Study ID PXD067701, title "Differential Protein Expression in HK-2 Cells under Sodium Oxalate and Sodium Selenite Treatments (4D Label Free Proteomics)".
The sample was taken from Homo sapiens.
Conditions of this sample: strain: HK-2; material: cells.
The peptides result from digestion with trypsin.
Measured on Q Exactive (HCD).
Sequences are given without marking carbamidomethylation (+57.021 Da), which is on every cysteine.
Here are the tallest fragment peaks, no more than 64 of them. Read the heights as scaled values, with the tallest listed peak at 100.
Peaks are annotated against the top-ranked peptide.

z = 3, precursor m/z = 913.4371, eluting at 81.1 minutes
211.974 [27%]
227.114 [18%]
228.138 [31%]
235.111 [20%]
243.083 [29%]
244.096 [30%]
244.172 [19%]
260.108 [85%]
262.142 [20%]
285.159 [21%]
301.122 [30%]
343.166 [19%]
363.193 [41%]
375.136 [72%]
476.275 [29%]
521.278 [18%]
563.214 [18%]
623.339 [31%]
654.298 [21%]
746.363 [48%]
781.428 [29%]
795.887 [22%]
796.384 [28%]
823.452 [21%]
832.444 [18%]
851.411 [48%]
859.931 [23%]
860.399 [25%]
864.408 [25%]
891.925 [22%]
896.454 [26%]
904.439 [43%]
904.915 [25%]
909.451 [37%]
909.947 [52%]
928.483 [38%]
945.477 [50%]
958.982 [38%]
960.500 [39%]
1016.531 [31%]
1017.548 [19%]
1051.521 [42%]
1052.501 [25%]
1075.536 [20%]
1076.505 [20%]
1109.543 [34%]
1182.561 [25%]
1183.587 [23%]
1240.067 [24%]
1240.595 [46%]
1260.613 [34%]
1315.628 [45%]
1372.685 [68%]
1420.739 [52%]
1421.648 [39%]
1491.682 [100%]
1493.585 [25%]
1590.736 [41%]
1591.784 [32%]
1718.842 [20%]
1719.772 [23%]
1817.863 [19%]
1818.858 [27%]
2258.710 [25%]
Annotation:
ion	m/z
y13	1491.682
b2	260.108
b3	375.136
y16++ M+1	909.947
y15-NH3++	851.411
y19++	1051.521
y3	363.193
y14	1590.736
y8	960.500
y17++	958.982
y16++	909.451
y11	1260.613
y5	623.339
y4	476.275
b2-NH3	243.083
y14++ M+1	796.384
y16 M+1	1818.858
y21++	1182.561
y22++	1240.067
y14++	795.887
y7	823.452
y9	1075.536
y15	1718.842
y2	262.142
y16	1817.863
Likeliest peptide: MQDFDGQVVQVACGQDHSLFLTDK [99%]
Molecular formula: C117H180N32O40S2
Error: +15.3 ppm
Bonds covered: 16 of 23
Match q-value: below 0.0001
From protein: RCC1-like G exchanging factor-like protein (RCC1L, Q96I51)
Observed mass: 2737.289 Da
Residues the ladder does not order: M1-Q2, F4-D5, G6-Q7, A12-C13, G14-Q15, S18-L19, D23-K24